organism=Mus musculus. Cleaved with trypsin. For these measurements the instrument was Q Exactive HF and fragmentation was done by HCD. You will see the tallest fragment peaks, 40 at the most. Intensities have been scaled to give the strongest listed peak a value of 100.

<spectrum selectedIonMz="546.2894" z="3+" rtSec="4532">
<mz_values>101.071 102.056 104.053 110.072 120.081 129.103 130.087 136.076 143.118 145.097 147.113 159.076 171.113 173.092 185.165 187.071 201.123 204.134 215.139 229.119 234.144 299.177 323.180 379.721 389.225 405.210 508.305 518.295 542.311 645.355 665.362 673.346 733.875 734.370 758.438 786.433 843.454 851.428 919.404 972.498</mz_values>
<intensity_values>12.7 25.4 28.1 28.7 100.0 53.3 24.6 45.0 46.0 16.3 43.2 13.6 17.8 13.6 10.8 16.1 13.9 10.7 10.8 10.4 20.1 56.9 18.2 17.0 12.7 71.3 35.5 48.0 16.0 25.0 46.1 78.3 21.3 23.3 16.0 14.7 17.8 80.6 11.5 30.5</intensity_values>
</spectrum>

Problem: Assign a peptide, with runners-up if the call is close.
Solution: GLSRQMIGEFLGNSK [99%]

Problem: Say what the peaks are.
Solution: 120.081 is imm. F, 851.428 is y8, 673.346 is b6, 405.210 is y4, 129.103 is y1-H2O, 518.295 is y5, 665.362 is y6, 143.118 is a2, 147.113 is y1, 972.498 is b9, 104.053 is imm. M, 102.056 is imm. E, 645.355 is a6, 130.087 is y1-NH3, 734.370 is y13 2+ 13C, 733.875 is y13 2+, 234.144 is y2, 843.454 is b8, 171.113 is b2, 187.071 is GE internal, 758.438 is a7, 542.311 is b5, 786.433 is b7, 201.123 is LS internal, 159.076 is GE-CO internal, 101.071 is imm. Q

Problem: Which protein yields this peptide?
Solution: IQ motif and SEC7 domain-containing protein 3 (Iqsec3, Q3TES0), residues 699 to 713.

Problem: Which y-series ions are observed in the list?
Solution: y1, y2, y4, y5, y6, y8 and y13.

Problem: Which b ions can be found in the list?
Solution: b2, b5, b6, b7, b8 and b9.

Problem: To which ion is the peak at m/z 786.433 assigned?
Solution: Identity of m/z 786.433: b7 - the first 7 residues (GLSRQMI), charge 1+.